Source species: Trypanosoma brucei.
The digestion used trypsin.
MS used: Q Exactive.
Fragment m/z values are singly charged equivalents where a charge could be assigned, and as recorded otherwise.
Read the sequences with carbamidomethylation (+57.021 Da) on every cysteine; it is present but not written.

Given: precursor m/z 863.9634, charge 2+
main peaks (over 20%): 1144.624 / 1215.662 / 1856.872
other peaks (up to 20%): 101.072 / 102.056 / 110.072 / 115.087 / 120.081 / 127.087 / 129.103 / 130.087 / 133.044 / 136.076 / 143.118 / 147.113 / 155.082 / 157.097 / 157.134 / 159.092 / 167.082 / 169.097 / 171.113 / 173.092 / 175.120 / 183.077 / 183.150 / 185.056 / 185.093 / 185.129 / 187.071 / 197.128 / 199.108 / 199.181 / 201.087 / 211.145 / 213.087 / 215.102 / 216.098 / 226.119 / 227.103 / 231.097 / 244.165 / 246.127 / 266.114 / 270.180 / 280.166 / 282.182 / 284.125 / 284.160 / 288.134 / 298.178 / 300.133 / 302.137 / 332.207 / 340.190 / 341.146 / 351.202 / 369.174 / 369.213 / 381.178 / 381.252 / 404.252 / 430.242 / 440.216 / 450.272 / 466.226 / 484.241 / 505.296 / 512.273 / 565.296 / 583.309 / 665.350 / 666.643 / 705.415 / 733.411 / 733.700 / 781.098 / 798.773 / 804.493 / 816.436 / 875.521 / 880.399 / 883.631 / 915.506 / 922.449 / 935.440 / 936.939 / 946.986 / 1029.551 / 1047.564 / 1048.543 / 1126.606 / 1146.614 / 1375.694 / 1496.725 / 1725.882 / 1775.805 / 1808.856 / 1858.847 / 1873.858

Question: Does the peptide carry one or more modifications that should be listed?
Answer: No, nothing to report.

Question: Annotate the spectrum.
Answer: y1 (147.11), y4 (404.25), y5 (505.30), y7 (705.42), y9 (875.52), y11 (1047.56), y12 (1144.62), y13 (1215.66), b2 (215.10), b3 (302.14), b5 (512.27), b6 (583.31), y1-H2O (129.10), y1-NH3 (130.09), y11-H2O (1029.55), y12-H2O (1126.61), b3-H2O (284.13), b4-H2O (381.18), b6-H2O (565.30), internal APG (226.12), internal SPI-H2O (280.17), internal PIA (282.18), internal SPI (298.18), internal APGD (341.15), internal SPIA (369.21), internal PGDAV (440.22)

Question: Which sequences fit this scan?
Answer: VDSPIAPGDAVSITSGIK
Posterior probability: 0.99

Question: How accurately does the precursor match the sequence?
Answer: The theoretical m/z is 863.9647, which gives an error of -1.5 ppm.